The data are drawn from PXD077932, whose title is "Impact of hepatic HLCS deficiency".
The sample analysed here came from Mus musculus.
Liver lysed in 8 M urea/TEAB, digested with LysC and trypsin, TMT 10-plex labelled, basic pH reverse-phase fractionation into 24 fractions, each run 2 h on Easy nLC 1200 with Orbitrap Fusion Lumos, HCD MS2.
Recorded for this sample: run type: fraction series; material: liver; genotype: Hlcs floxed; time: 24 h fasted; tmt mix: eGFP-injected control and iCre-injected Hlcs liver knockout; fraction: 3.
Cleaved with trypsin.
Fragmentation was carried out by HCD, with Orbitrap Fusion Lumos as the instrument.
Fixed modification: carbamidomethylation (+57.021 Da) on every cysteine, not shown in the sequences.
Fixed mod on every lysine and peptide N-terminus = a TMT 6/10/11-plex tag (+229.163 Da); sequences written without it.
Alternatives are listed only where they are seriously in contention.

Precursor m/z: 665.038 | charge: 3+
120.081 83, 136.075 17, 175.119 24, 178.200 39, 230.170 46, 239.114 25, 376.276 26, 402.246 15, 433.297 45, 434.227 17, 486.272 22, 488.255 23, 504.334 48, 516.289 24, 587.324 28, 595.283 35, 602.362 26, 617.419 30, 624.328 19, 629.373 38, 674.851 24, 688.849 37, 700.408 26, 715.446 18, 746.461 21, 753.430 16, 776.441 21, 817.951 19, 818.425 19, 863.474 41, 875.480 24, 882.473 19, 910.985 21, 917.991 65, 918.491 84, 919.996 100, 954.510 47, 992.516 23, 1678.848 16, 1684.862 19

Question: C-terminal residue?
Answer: It is lysine (K).

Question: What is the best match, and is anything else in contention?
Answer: EEVLRDFEELAGK (99%)

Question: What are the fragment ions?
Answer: imm(F) 120.081; tag ion 230.170; y1 376.276; y2 433.297; b6++ 486.272; b2 488.255; y3 504.334; b3 587.324; y4 617.419; b8++ 624.328; b9++ 688.849; b4 700.408; y5 746.461; y11++ 753.430; y12++ 817.951; b6-NH3 954.510

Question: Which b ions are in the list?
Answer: b2, b3, b4, b6, b8 and b9.

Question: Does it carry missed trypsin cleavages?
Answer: Yes, 1: after R5.